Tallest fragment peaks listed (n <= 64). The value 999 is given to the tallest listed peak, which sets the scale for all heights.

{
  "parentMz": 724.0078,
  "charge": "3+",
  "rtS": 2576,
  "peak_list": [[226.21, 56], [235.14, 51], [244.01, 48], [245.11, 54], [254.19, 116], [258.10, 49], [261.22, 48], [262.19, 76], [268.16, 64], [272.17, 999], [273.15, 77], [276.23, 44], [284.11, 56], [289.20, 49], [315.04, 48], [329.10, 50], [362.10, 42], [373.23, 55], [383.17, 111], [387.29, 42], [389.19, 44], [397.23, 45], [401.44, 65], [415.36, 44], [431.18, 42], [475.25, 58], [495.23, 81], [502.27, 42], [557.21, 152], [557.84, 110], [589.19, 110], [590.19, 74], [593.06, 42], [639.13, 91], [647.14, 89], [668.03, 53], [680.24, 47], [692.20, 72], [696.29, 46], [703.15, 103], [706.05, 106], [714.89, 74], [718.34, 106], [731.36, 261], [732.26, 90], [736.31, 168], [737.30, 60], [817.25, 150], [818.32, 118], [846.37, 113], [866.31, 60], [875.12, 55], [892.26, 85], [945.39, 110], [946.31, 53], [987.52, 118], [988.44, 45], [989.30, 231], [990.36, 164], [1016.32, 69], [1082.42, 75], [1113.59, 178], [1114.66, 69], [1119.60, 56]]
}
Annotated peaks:
m/z 254.19: y(2)-H2O
m/z 272.17: y(2)
m/z 315.04: b(3)
m/z 495.23: y(9)++
m/z 589.19: y(5)
m/z 703.15: b(6)
m/z 736.31: y(6)
m/z 737.30: y(6) isotope
m/z 817.25: y(7)-H2O
m/z 866.31: b(7)
m/z 892.26: y(8) or b(16)++
m/z 989.30: y(9)
m/z 990.36: y(9) isotope
m/z 1082.42: b(9)
Sequences that fit:
1) ADKC(cam)DIYTDVPGVFTTDPR: 0.99
Intensity explained: 40%
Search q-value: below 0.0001
Precursor neutral mass: 2169.002 Da
Residues whose order the peaks leave open: A1-K3, C4-I6, T8-D9, P11-V13, T15-D17, P18-R19

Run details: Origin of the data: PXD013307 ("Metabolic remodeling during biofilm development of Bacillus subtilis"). Sample species: Bacillus subtilis subsp. subtilis NCIB 3610 = ATCC 6051 = DSM 10. Experimental condition: strain: NCIB 3610; material: pellicle biofilm cells; time: 32 h. Protease used: trypsin. Fragmentation was carried out by HCD. Expect fragment mass errors of up to 0.5 m/z.